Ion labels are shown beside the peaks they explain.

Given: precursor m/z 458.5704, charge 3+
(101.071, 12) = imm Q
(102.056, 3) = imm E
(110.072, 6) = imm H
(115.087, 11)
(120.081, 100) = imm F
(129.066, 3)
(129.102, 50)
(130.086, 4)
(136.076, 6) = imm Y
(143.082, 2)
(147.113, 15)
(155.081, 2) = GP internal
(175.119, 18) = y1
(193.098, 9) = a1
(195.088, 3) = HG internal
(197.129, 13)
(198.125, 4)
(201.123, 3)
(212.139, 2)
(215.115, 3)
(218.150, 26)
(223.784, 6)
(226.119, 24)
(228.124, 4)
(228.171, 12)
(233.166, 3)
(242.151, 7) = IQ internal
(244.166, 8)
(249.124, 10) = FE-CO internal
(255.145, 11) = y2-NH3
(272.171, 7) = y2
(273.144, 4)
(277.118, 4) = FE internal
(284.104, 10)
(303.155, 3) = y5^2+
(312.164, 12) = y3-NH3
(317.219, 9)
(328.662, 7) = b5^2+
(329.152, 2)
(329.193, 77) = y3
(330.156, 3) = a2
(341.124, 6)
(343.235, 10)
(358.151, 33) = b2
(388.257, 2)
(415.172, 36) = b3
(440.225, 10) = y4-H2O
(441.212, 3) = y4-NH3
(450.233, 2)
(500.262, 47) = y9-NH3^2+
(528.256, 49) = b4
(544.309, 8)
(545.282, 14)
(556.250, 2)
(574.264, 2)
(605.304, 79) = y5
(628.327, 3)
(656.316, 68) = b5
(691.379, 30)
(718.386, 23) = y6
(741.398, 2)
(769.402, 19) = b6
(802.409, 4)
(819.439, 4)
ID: [Carbamidomethyl]-YHGIQIFEGPR
Estimated confidence: 65%
Runners-up: YH[Carbamidomethyl]GIQIFEGPR (10%); other (25%)
Neutral mass: 1372.689 Da

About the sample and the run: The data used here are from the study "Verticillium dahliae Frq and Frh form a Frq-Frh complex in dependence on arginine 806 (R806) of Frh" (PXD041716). Sample species: Verticillium dahliae JR2. Recorded for this sample: strain: JR2; material: mycelium; medium: simulated xylem medium; time: 2 days; extract: GFP pull-down eluate. Enzyme used for proteolysis: trypsin. Acquisition instrument: Q Exactive HF. Fragment peaks have been charge-reduced to 1+ wherever their charge could be determined.